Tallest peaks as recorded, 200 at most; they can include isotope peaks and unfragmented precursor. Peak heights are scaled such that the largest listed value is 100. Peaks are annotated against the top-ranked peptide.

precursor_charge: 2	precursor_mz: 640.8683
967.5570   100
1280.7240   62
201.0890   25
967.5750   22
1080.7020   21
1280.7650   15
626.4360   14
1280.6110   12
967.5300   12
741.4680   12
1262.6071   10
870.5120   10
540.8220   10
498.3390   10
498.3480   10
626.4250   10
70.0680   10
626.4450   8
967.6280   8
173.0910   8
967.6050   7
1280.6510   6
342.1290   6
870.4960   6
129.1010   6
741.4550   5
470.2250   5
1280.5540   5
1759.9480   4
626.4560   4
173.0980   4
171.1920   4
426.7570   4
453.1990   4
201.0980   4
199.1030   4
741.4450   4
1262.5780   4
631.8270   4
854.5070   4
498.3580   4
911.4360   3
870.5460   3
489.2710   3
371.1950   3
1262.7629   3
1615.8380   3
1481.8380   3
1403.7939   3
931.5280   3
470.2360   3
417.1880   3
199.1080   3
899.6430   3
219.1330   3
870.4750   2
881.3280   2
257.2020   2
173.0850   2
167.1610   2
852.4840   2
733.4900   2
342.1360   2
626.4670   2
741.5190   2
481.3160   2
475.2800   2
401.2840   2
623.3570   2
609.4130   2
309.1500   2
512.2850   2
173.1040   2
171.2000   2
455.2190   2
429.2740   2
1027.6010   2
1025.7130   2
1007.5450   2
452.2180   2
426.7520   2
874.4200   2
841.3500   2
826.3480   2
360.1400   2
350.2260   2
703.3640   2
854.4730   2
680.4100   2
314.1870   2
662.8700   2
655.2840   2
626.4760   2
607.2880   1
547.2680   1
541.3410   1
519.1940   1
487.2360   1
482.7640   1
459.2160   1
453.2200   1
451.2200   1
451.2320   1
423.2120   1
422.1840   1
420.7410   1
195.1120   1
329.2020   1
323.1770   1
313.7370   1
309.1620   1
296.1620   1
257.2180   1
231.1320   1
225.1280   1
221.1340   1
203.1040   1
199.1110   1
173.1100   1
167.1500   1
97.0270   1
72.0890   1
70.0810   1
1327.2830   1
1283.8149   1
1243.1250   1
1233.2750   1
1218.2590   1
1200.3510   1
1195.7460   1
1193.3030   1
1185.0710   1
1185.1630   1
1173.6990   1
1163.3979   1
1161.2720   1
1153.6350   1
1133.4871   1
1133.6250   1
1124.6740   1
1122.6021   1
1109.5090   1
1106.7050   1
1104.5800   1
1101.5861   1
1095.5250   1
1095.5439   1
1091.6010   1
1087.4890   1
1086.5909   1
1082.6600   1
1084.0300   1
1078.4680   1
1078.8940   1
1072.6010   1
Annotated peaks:
70.0680,P immonium
173.0910,a2
201.0890,b2
296.1620,b3-H2O
342.1290,int. PED
401.2840,y3
426.7520,y7-H2O++
470.2250,int. PEDK
475.2800,y8-H2O++
481.3160,y4-NH3
498.3390,y4
540.8220,y9++
609.4130,y5-NH3
626.4360,y5
655.2840,b6
741.4680,y6
852.4840,y7-H2O
870.5120,y7
967.5570,y8
1280.7240,p
Candidate: AELPEDKPRLI (confidence 99%)
Bond coverage: 7 of 10 | Observed mass: 1279.722 Da | Order not fixed by the main ion series: A1-E2, R9-I11

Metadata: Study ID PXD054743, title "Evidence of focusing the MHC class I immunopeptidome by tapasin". Species sampled: Homo sapiens. Experimental condition: strain: LCL 721.220; material: B-lymphoblast cell line; genotype: HLA-B*44:02 with tapasin; extract: MHC class I immunoaffinity purified peptides, acid eluted; fraction: 5. The experiment did not involve protease digestion of the sample. The mass spectrometer used for acquisition was TripleTOF 5600.